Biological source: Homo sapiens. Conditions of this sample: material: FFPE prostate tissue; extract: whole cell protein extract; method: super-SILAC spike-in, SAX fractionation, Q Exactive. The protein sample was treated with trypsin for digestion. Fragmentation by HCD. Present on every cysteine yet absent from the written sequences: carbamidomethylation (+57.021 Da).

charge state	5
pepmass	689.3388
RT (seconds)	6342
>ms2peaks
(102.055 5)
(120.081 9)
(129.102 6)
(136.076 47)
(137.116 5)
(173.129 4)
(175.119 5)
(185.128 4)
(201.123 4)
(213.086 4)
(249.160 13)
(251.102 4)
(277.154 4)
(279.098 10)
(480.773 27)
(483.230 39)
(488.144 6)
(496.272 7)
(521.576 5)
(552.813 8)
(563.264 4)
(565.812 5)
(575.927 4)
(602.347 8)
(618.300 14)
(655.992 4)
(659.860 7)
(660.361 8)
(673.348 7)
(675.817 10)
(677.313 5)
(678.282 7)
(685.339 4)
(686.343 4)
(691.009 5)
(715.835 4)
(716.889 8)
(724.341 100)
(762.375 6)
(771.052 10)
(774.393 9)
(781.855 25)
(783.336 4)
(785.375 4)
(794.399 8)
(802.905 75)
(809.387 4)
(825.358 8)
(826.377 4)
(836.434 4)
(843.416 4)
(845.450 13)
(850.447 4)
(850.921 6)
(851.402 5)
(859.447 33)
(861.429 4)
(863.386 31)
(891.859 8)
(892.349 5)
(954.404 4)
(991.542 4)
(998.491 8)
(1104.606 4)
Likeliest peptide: TLVRPSEHALVDNDGLYDPDCDPEGRFKAR
Reliability: highly likely, 90%
Modified residues: only the fixed ones
Molecular formula: C147H228N44O50S
Matched intensity: 78%
Taxon: Homo sapiens
Observed mass: 3441.658 Da
Fragment matches:
y1 175.119
y8 2+ 480.773
y10 2+ 618.300
y11 2+ 675.817
y12 2+ 724.341
y12 3+ 483.230
y13 2+ 781.855
y13 3+ 521.576
y14 2+ 863.386
y14 3+ 575.927
b9 991.542
b9 2+ 496.272
b10 1104.606
b10 2+ 552.813
b11 2+ 602.347
b12 2+ 659.860
b13 2+ 716.889
b14 2+ 774.393
b15 2+ 802.905
b16 2+ 859.447
b18 2+ 998.491
y12-NH3 2+ 715.835
b15-NH3 2+ 794.399
b16-H2O 2+ 850.447
internal-AL 185.128
internal-DP 213.086
internal-LY-CO 249.160
internal-YD-CO 251.102
internal-LY 277.154
internal-YD 279.098
internal-DPDC 488.144
immonium E 102.055
immonium F 120.081
immonium Y 136.076
b12 2+ isotope 660.361